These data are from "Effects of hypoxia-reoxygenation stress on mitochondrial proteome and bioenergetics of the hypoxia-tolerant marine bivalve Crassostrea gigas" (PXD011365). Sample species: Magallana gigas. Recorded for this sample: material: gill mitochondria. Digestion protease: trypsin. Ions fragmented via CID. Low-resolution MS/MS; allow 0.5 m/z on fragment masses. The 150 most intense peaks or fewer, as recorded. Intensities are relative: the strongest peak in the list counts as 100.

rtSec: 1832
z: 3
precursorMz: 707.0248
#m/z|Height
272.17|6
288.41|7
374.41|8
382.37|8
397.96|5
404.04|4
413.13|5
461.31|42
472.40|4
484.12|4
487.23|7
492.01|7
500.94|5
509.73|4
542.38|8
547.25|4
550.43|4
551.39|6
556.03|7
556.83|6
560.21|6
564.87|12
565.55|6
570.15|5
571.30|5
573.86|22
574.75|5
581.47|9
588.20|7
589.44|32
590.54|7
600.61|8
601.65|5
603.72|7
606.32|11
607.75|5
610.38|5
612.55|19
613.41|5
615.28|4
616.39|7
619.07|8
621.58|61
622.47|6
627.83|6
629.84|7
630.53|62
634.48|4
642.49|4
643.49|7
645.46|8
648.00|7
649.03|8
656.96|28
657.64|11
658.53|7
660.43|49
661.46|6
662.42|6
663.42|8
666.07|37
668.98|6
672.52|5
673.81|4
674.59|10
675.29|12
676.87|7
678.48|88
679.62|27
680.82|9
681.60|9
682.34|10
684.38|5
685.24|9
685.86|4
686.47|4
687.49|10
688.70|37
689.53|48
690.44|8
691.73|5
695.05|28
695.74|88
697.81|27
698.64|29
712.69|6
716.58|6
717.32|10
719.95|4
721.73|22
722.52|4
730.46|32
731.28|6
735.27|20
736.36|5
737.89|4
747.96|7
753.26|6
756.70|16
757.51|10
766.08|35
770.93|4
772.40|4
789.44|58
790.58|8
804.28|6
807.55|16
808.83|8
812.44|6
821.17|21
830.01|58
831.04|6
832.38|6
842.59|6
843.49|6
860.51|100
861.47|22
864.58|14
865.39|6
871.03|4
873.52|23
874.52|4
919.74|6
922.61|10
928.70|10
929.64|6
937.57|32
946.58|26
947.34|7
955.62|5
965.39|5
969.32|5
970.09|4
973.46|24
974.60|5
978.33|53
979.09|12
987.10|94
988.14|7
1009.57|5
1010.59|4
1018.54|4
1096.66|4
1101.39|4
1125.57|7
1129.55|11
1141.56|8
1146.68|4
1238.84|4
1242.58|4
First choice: QVGDSKSASSAQIAEAQSQVK
Estimated probability: 0.99
PTMs: none | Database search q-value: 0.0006 | Residues the ladder does not order: Q1-V2, D4-S5, S7-A11, I13-A14
Peak assignments: y4 461.31 | b5 487.23 | y10-H2O++ 542.38 | y10++ 551.39 | b12-H2O++ 564.87 | b12++ 573.86 | y5 589.44 | y5 iso1 590.54 | y18+++ 612.55 | b6 615.28 | b13-H2O++ or y12-H2O++ 621.58 | y12++ or b13++ 630.53 | b14-H2O++ 656.96 | y6 660.43 | y6 iso1 661.46 | b14++ 666.07 | b7-H2O 684.38 | b15++ 730.46 | b16++ 766.08 | y7 789.44 | y7 iso1 790.58 | b17-H2O++ 821.17 | b17++ 830.01 | y8 or b9 860.51 | b18-H2O++ 864.58 | b18++ 873.52 | b19-H2O++ 928.70 | b19++ 937.57 | y19++ 946.58 | y9-H2O 955.62 | y9 973.46 | y9 iso1 974.60 | b20++ 987.10 | b11 1018.54 | b12 1146.68